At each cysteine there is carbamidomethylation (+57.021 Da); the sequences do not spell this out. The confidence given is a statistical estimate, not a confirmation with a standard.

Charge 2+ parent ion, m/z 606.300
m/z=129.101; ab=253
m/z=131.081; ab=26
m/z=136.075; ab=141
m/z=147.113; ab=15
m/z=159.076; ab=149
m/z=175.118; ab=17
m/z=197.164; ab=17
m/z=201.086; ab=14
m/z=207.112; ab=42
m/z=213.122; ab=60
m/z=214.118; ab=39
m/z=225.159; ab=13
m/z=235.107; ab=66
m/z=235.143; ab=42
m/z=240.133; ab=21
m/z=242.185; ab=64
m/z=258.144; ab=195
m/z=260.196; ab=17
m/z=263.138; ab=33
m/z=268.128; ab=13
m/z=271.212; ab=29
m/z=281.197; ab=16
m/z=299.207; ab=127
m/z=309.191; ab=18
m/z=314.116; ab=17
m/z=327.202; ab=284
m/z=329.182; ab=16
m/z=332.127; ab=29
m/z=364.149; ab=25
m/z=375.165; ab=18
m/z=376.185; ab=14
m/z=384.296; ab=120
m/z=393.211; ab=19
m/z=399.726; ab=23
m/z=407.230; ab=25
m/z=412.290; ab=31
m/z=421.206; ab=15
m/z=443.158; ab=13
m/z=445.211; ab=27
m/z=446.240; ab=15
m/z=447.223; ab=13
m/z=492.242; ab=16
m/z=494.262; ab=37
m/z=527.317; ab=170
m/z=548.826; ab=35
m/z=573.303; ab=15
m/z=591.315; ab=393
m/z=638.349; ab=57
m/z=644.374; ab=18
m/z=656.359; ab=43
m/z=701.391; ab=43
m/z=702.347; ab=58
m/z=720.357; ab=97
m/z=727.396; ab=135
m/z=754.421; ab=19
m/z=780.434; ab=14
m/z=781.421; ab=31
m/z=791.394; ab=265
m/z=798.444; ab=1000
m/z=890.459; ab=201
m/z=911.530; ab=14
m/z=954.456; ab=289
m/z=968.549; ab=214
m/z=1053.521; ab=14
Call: TGVYAEPSM[+15.9949]LK, confident, 99%
Molecular formula: C53H86N12O18S
Monoisotopic mass: 1210.5904 Da
Explained intensity: 51%
Backbone bonds with an ion: 9 of 10
Protein match: Aminopeptidase N (Fjoh_1551, A5FJN6)
Protein's organism: Flavobacterium johnsoniae
Neutral mass: 1210.585 Da
Order taken from the database: T1-G2
Peak assignments: [(129.10, "y1-H2O"), (131.08, "a2"), (136.08, "immonium Y"), (147.11, "y1"), (159.08, "b2"), (240.13, "b3-H2O"), (258.14, "b3"), (260.20, "y2"), (314.12, "int. PSM[+15.9949]-H2O"), (332.13, "int. PSM[+15.9949]"), (364.15, "int. YAE"), (393.21, "a4"), (407.23, "y3"), (421.21, "b4"), (445.21, "int. PSM[+15.9949]L"), (492.24, "b5"), (494.26, "y4"), (527.32, "y5-CH4SO"), (573.30, "y5-H2O"), (591.32, "y5"), (656.36, "y6-CH4SO"), (702.35, "y6-H2O"), (720.36, "y6"), (727.40, "y7-CH4SO"), (791.39, "y7"), (890.46, "y8-CH4SO"), (954.46, "y8"), (1053.52, "y9")]
Probable second peptide in the scan: IKGIPGPTGTIR, 2+, precursor 605.37. Ions: y1 175.12, b2 242.19, b3 299.21, b4 412.29, y6 644.37, y7 701.39, y8 798.44, y9 911.53, y10 968.55

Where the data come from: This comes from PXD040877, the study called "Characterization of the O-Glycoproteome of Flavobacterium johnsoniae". The sample is from Flavobacterium johnsoniae UW101. The enzyme used for digestion was trypsin. Mass spectrometer used: Orbitrap Fusion Lumos.